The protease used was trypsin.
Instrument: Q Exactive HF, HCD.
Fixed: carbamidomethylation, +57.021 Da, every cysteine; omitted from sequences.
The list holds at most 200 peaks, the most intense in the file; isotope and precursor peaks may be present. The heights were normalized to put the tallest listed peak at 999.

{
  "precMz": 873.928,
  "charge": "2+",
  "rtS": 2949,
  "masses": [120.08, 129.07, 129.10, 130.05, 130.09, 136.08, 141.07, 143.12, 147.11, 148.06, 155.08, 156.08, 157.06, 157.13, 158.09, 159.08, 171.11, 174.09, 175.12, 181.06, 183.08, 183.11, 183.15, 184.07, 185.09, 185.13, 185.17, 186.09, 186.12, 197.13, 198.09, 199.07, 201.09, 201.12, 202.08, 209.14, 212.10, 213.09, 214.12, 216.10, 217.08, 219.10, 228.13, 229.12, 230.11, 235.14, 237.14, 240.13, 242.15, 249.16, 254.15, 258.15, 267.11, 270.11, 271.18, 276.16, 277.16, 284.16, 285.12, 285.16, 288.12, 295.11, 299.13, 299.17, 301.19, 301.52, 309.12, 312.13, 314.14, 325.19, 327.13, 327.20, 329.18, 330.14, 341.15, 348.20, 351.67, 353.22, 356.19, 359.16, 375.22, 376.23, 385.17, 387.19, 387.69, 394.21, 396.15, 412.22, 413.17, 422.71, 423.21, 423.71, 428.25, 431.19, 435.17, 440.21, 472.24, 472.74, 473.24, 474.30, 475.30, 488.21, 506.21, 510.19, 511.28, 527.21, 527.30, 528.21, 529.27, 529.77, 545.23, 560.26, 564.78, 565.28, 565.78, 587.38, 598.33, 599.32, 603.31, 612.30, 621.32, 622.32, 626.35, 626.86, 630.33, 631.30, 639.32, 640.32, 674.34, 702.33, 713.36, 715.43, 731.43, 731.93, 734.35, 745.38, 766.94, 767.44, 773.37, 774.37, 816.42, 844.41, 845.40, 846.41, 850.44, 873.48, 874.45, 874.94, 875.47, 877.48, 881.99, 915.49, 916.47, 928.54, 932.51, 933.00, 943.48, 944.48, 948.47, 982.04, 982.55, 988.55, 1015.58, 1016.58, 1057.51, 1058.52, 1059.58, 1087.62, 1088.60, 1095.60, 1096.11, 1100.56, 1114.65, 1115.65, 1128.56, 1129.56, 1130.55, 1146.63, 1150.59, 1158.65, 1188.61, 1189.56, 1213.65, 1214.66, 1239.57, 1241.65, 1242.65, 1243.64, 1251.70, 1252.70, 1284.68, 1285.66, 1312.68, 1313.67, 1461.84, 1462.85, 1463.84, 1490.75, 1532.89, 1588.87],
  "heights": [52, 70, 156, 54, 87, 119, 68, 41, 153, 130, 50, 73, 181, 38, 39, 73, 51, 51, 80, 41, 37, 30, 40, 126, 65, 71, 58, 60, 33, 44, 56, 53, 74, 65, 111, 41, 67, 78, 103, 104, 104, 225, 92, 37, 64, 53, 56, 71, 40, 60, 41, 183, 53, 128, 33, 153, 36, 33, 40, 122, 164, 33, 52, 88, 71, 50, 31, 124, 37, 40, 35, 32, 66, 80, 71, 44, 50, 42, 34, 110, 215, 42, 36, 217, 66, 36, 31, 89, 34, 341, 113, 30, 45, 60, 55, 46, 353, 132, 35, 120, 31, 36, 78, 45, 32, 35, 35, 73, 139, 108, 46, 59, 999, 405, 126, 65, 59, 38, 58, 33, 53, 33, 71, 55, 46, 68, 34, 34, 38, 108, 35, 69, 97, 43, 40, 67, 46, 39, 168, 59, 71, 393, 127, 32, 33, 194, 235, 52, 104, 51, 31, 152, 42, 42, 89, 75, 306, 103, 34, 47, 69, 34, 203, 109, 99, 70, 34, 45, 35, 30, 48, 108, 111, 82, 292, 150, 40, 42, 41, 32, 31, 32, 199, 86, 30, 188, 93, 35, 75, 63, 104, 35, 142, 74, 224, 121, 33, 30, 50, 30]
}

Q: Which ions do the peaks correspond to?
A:
130.05  y1-H2O
148.06  y1
184.07  internal-GGS-H2O
198.09  internal-GSA-H2O
201.09  y2-H2O
202.08  internal-GGS
214.12  internal-AAA
216.10  internal-GSA
219.10  y2
242.15  internal-AAV
270.11  internal-ASE-H2O
285.16  internal-AVN
288.12  internal-ASE
299.17  internal-NAI
356.19  internal-AAVN
359.16  internal-ASEA
387.19  b9++
387.69  b9++ M+1
422.71  b10++
423.21  b10++ M+1
423.71  b10++ M+2
435.17  y4
472.24  b11++
472.74  b11++ M+1
473.24  b11++ M+2
506.21  y5
529.27  b12++
529.77  b12++ M+1
560.26  b6
564.78  b13++
565.28  b13++ M+1
565.78  b13++ M+2
603.31  a7
621.32  b14++
631.30  b7
674.34  a8
702.33  b8
745.38  a9
773.37  b9
774.37  b9 M+1
816.42  a10
844.41  b10
915.49  a11
943.48  b11
944.48  b11 M+1
1057.51  b12
1058.52  b12 M+1
1100.56  a13
1128.56  b13
1129.56  b13 M+1
1130.55  b13 M+2
1213.65  a14
1214.66  a14 M+1
1241.65  b14
1242.65  b14 M+1
1284.68  a15
1312.68  b15

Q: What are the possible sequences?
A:
* RGGSAMAAAAVNAIASEAE | 99%

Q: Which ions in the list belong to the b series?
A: b6, b7, b8, b9, b10, b11, b12, b13, b14 and b15.